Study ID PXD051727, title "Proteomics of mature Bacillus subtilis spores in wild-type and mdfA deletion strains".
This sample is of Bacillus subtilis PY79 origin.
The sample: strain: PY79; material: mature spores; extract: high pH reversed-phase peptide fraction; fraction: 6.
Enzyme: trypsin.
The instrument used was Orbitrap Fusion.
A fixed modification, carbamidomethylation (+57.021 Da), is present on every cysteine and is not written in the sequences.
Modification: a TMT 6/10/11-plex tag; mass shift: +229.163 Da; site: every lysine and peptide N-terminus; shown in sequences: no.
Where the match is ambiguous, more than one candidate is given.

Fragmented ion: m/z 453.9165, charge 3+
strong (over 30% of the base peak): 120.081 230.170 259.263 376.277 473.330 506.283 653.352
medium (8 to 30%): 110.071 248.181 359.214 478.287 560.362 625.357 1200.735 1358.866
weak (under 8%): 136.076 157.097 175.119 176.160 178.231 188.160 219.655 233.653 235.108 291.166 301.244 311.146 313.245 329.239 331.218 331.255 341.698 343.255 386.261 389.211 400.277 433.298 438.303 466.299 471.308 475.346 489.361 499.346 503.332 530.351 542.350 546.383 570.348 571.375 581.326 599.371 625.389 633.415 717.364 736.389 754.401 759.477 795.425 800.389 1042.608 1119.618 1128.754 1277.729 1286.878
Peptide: EFFM[Oxidation]SPK, confident
PTMs: oxidation on M4
Theoretical neutral mass: 1358.7310 Da
Precursor mass error: -2.4 ppm
Explained intensity: 56%
Cleavages seen: 6 of 6
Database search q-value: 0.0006
Species: Bacillus subtilis
Measured neutral mass: 1358.728 Da
Peaks accounted for:
506.283 → b2
473.330 → y2
376.277 → y1
653.352 → b3
230.170 → intact tag
120.081 → immonium F
359.214 → b1
625.357 → a3
478.287 → a2
560.362 → y3
331.218 → a1
736.389 → b4-CH4SO
800.389 → b4
542.350 → y3-H2O